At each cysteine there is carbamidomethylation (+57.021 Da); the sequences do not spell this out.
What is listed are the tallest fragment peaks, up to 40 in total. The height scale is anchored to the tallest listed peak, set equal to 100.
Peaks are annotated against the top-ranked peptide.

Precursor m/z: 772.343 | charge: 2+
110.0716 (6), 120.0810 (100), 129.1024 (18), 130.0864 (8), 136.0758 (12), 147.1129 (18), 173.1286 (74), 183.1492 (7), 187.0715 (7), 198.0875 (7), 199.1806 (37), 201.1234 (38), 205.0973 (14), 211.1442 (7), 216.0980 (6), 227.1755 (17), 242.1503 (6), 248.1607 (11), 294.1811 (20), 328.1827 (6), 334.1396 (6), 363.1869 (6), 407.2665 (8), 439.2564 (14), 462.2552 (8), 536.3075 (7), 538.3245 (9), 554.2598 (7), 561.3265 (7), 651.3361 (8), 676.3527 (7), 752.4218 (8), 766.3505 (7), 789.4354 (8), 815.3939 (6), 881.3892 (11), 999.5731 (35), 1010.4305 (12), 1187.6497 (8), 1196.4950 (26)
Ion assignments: 147.1129 (y(1) +K) | 294.1811 (y(2) +F) | 407.2665 (y(3) +I) | 536.3075 (y(4) +E) | 651.3361 (y(5) +D) | 881.3892 (y(7) +DD) | 1010.4305 (y(8) +E) | 1196.4950 (y(10) +GE) | 201.1234 (b(2) +SL) | 129.1024 (y(1)-H2O) | 130.0864 (y(1)-NH3) | 173.1286 (a(2)) | 187.0715 (internal-GE) | 205.0973 (internal-FG) | 334.1396 (internal-FGE) | 120.0810 (imm(F))
Putative IDs:
1) SLFGEEDDDEIFK (99%)
Mods: none | Elemental formula: C68H98N14O27 | Intensity explained: 60% | Bond coverage: 9 of 12 | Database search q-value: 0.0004 | Protein match: WASH complex subunit 2A (LOC118280367, A0A9R0E3N1) | Organism: Spodoptera frugiperda | Observed mass: 1542.671 Da | Order not shown by the fragments: S1-L2, G4-E5

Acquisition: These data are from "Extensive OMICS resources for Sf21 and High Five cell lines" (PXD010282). Species in the dataset: Spodoptera frugiperda and Trichoplusia ni. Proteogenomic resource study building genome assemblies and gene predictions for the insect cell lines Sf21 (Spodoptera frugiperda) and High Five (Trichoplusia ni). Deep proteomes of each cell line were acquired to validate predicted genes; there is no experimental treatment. Recorded for this sample: strain: Sf21; material: cells; extract: tryptic peptides, high pH reversed-phase prefractionated; method: MaxQuant Andromeda peak list, HCD FTMS. Enzyme: trypsin. Note that fragments of known charge are reported as if singly charged.